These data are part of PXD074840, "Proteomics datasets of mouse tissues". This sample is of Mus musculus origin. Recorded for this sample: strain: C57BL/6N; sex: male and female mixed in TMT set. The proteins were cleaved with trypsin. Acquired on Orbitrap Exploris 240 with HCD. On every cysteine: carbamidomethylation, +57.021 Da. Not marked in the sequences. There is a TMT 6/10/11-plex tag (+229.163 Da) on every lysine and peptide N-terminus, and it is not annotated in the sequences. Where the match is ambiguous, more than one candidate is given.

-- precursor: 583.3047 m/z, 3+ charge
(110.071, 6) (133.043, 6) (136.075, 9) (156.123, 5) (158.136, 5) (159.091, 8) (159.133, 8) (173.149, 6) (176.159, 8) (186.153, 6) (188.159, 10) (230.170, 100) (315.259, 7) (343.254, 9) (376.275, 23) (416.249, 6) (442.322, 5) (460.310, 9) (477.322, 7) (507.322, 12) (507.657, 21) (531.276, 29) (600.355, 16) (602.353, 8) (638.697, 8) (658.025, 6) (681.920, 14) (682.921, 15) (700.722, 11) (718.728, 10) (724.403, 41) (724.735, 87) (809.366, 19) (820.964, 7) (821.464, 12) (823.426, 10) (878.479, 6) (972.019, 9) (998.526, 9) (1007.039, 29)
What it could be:
* LVCISDYEQHVR | fairly high, 90%
Modified residues: only the fixed ones; Chemical formula: C73[13C]4H123N20[15N]O23S; Calculated mass: 1746.8926 Da; Precursor mass error: -0.2 ppm; Share of listed intensity explained: 24%; Bonds covered: 3 of 11; Organism: Mus musculus; Observed mass: 1746.892 Da; Residues whose order the peaks leave open: I4-R12
Fragment ions:
(110.071, 6) [immonium H] (133.043, 6) [immonium C(cam)] (136.075, 9) [immonium Y] (156.123, 5) [unknown] (158.136, 5) [unknown] (159.091, 8) [unknown] (159.133, 8) [unknown] (173.149, 6) [unknown] (176.159, 8) [unknown] (186.153, 6) [unknown] (188.159, 10) [unknown] (230.170, 100) [whole tag] (315.259, 7) [a1] (343.254, 9) [b1] (376.275, 23) [unknown] (416.249, 6) [unknown] (442.322, 5) [b2] (460.310, 9) [unknown] (477.322, 7) [unknown] (507.322, 12) [unknown] (507.657, 21) [unknown] (531.276, 29) [unknown] (600.355, 16) [unknown] (602.353, 8) [b3] (638.697, 8) [unknown] (658.025, 6) [unknown] (681.920, 14) [unknown] (682.921, 15) [unknown] (700.722, 11) [unknown] (718.728, 10) [unknown] (724.403, 41) [unknown] (724.735, 87) [unknown] (809.366, 19) [unknown] (820.964, 7) [unknown] (821.464, 12) [unknown] (823.426, 10) [unknown] (878.479, 6) [unknown] (972.019, 9) [unknown] (998.526, 9) [unknown] (1007.039, 29) [unknown]